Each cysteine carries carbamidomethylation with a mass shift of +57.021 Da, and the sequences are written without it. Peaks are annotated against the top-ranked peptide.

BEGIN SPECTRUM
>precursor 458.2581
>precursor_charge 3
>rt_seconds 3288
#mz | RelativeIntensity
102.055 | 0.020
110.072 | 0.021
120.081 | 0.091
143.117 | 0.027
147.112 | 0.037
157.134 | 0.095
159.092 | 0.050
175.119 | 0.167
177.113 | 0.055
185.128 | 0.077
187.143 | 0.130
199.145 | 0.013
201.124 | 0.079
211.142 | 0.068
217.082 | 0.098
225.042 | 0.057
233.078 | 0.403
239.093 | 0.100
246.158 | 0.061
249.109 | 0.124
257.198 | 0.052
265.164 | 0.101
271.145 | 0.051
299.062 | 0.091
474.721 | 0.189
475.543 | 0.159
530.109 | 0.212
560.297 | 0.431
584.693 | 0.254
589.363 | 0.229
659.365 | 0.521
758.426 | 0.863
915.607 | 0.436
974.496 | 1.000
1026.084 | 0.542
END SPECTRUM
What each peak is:
974.496  y_8
758.426  y_6
659.365  y_5
560.297  y_4
175.119  y_1
217.082  internal-SE
157.134  a_2
120.081  F immonium
201.124  internal-LS
185.128  b_2
110.072  H immonium
102.055  E immonium
199.145  internal-VV
Best candidate: LATLSEVVTHFR (99%)
Share of listed intensity explained: 50%
Cleavages seen: 6 of 11
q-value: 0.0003
Source protein: Uncharacterized protein (CHLRE_16g675400v5, A0A2K3CVF7)
Position in protein: 319-330
Taxon: Chlamydomonas reinhardtii
Neutral mass: 1371.752 Da
Residues the ladder does not order: L1-A2, T3-L4, S5-E6, T9-F11

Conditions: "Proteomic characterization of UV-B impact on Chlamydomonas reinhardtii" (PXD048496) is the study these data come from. Organism of origin: Chlamydomonas reinhardtii. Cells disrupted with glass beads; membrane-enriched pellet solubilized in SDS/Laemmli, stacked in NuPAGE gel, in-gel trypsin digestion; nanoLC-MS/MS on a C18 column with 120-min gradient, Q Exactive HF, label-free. Conditions of this sample: material: cells, membrane-enriched pellet; treatment: control (UV-B blocked); time: 16 h; medium: High Salt Medium. The proteins had been digested by trypsin. The experiment used Q Exactive HF as its mass spectrometer.